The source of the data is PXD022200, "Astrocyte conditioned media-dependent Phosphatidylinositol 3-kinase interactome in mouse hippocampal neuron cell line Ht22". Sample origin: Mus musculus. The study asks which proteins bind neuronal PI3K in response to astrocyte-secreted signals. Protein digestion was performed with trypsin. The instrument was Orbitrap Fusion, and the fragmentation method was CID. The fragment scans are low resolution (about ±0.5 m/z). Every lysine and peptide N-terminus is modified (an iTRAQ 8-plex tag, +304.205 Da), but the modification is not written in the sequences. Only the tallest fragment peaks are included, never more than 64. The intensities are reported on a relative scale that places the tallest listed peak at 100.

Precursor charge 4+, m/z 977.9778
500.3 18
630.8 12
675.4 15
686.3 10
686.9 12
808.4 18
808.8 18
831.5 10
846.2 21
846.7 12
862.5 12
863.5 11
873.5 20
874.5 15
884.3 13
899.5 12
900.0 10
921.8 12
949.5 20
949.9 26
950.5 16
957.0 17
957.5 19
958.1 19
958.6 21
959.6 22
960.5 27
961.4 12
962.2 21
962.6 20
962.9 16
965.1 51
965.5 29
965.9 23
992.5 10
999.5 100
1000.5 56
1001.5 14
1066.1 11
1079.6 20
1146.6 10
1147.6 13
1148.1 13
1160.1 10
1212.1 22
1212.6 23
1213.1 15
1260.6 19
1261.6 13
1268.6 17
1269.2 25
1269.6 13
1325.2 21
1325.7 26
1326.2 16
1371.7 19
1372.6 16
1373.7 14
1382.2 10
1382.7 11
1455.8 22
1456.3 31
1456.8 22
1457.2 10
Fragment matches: 675.4 y5 | 999.5 y8 +PNL | 1146.6 y9 +M[+15.9949] | 1260.6 y10 +N | 808.4 y13++ +EIL | 900.0 b10++ | 957.0 b11++ +N | 992.5 b12++ +A | 1066.1 b13++ +F | 1147.6 b14++ +Y | 1212.1 b15++ +E | 1268.6 b16++ +I | 1325.2 b17++ +L | 1382.2 b18++ +N | 1455.8 b19++ or y21-H2O++ | 1000.5 y8 13C | 1261.6 y10 13C
Match: ADNN[+0.9840]FNKEQQNAFYEILNM[+15.9949]PNLNEEQR, 0.15 or ADN[+0.9840]NFNKEQQNAFYEILNM[+15.9949]PNLNEEQR, 0.15 or ADNNFNKEQQN[+0.9840]AFYEILNM[+15.9949]PNLNEEQR, 0.15 or ADNNFN[+0.9840]KEQQNAFYEILNM[+15.9949]PNLNEEQR, 0.15
Positional isomers that this scan does not fully resolve.